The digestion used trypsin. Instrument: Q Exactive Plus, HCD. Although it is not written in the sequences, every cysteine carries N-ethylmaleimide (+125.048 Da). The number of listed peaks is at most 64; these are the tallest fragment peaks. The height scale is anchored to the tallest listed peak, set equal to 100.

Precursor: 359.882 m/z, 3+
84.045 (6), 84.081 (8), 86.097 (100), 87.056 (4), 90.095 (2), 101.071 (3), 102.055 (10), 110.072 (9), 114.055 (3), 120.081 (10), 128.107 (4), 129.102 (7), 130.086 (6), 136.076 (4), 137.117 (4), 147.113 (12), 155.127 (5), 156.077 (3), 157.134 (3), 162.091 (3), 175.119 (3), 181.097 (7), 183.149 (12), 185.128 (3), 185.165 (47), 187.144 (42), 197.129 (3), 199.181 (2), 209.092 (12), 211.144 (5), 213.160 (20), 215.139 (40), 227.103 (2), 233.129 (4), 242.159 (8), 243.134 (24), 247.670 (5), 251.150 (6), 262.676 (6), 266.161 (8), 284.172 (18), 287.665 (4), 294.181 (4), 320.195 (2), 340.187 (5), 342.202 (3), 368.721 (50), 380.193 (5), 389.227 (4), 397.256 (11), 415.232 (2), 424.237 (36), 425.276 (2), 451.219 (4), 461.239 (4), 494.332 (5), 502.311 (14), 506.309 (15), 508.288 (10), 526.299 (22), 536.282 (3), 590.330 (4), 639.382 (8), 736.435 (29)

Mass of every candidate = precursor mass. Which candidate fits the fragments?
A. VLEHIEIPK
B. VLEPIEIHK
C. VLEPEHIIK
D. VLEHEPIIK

Answer: B
Per candidate, the matched b and y ions number 5 for A, 10 for B, 8 for C and 6 for D.

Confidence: 0.99
Peak assignments: imm E-H2O = 84.045; imm K-NH3 = 84.081; imm L/I = 86.097; imm E = 102.055; imm H = 110.072; y1-H2O = 129.102; y1-NH3 = 130.086; y1 = 147.113; int(PI-CO) = 183.149; a2 = 185.165; int(EP-H2O) = 209.092; int(PI) = 211.144; b2 = 213.160; int(LE-CO) = 215.139; int(EP) = 227.103; int(LE) = 243.134; int(IH) = 251.150; y2-H2O = 266.161; y2 = 284.172; y5^2 = 320.195; int(LEP) = 340.187; b3 = 342.202; y6^2 = 368.721; int(EIH) = 380.193; y3 = 397.256; y7-H2O^2 = 424.237; y4-H2O = 508.288; y4 = 526.299; int(PIEIH) = 590.330; y5 = 639.382; y6 = 736.435